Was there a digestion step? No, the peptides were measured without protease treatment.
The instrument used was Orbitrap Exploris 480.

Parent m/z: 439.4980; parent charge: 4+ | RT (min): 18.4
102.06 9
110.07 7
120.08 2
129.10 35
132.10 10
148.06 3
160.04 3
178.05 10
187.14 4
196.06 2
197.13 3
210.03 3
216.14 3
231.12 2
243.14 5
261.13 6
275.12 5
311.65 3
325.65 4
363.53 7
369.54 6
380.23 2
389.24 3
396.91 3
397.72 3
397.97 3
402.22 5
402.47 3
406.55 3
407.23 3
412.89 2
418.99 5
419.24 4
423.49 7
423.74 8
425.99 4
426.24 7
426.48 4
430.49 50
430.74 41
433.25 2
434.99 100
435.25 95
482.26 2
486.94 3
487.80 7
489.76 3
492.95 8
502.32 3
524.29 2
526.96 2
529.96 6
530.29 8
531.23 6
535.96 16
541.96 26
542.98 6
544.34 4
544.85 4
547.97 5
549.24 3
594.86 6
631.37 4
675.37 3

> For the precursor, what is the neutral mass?
Evaluating 4 × (m/z − 1.00728) gives 1753.963 Da.

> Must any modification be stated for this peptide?
The answer is no.

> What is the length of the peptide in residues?
A total of 15 residues.

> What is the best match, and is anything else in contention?
EGDKHTLSKKELKEL, probability 0.99

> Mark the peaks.
102.06 = a1, 110.07 = immonium H, 132.10 = y1, 216.14 = internal SK, 243.14 = y2-H2O, 275.12 = b5-H2O^2, 325.65 = b6-H2O^2, 380.23 = y6^2, 389.24 = y3, 396.91 = y10^3, 407.23 = y14^4, 434.99 = parent-H2O^4, 435.25 = parent-NH3^4, 487.80 = y8^2, 489.76 = b9-H2O^2, 502.32 = y4, 541.96 = b14^3, 544.34 = y9^2, 549.24 = b5-H2O, 594.86 = y10^2, 631.37 = y5